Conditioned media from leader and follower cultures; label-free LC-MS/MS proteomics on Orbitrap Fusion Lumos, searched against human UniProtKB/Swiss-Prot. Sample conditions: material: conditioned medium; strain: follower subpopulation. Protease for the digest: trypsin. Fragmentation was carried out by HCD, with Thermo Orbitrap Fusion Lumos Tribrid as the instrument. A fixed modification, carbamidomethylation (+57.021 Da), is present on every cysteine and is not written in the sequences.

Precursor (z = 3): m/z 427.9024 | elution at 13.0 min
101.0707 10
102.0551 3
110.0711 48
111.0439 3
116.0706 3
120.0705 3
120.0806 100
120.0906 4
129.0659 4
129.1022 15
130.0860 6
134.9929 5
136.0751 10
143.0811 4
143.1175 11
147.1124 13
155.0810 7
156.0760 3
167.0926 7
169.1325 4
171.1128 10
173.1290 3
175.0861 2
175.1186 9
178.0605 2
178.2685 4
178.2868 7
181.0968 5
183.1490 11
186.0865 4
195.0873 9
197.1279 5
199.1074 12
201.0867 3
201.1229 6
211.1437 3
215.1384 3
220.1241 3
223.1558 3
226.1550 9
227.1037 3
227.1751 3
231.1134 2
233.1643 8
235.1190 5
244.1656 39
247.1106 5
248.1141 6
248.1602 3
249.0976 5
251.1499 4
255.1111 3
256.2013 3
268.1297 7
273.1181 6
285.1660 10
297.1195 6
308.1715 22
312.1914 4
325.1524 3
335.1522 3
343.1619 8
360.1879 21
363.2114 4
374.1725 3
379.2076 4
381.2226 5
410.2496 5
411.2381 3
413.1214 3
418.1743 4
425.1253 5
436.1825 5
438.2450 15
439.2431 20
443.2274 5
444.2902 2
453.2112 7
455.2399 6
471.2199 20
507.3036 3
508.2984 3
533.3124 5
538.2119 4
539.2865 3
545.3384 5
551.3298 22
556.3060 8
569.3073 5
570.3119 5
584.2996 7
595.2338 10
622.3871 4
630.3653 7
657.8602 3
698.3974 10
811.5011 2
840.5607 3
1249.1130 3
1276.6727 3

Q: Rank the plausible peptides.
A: {"PTSGQLFLGHPK": "99%"}

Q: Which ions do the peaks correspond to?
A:
m/z 101.0707: imm Q
m/z 110.0711: imm H
m/z 120.0806: imm F
m/z 129.1022: y1-H2O
m/z 130.0860: y1-NH3
m/z 147.1124: y1
m/z 167.0926: GH-CO internal
m/z 171.1128: a2
m/z 181.0968: b2-H2O
m/z 186.0865: GQ internal
m/z 195.0873: GH internal
m/z 199.1074: b2
m/z 226.1550: y2-H2O
m/z 235.1190: HP internal
m/z 244.1656: y2
m/z 268.1297: b3-H2O
m/z 273.1181: SGQ internal
m/z 308.1715: LGH internal
m/z 325.1524: b4-H2O
m/z 343.1619: b4
m/z 363.2114: y3-H2O
m/z 381.2226: y3
m/z 438.2450: y4
m/z 443.2274: a5
m/z 453.2112: b5-H2O
m/z 455.2399: FLGH internal
m/z 471.2199: b5
m/z 551.3298: y5
m/z 556.3060: a6
m/z 584.2996: b6
m/z 698.3974: y6

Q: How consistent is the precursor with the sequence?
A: Expected m/z 427.9032; deviation -1.8 ppm.

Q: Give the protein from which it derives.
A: Plasma alpha-L-fucosidase (FUCA2, Q9BTY2), residues 403 to 414.

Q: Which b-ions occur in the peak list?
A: b2, b4, b5 and b6.

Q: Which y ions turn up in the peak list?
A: y1, y2, y3, y4, y5 and y6.